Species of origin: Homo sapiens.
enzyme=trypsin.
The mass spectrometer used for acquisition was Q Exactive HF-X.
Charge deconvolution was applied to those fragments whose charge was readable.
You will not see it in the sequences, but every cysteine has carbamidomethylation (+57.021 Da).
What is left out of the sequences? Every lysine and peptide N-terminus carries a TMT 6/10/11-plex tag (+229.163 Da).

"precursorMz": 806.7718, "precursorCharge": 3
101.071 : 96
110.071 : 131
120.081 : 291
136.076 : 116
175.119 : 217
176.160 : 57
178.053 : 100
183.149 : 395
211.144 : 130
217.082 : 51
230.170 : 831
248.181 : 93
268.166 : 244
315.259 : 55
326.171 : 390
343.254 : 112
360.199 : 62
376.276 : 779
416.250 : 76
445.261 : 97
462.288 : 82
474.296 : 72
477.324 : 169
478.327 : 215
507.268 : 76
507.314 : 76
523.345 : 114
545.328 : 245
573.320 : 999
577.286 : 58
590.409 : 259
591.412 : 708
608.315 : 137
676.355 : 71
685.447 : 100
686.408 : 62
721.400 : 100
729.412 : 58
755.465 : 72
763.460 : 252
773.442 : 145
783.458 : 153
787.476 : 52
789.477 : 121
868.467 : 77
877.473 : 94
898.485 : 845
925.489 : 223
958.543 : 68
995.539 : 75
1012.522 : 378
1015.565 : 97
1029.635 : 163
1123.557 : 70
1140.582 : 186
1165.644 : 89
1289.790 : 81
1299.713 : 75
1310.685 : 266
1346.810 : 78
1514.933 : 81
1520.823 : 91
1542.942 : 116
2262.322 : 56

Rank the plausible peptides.
1. ASGQPLDPIGLQSGFLTFGQR (prob. 99%)

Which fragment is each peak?
| m/z | ion |
|---|---|
| 175.12 | y1 |
| 360.20 | y3 |
| 507.27 | y4 |
| 608.32 | y5 |
| 721.40 | y6 |
| 868.47 | y7 |
| 925.49 | y8 |
| 1012.52 | y9 |
| 1140.58 | y10 |
| 1310.69 | y12 |
| 1520.82 | y14 |
| 445.26 | b3 |
| 573.32 | b4 |
| 783.46 | b6 |
| 898.49 | b7 |
| 995.54 | b8 |
| 1165.64 | b10 |
| 1123.56 | y10-17 |
| 545.33 | a4 |
| 755.47 | a6 |
| 268.17 | PIG internal |
| 326.17 | PLD internal |
| 101.07 | imm. Q |
| 120.08 | imm. F |
| 230.17 | cleaved tag |

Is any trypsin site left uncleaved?
No missed sites.

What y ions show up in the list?
y1, y3, y4, y5, y6, y7, y8, y9, y10, y12 and y14.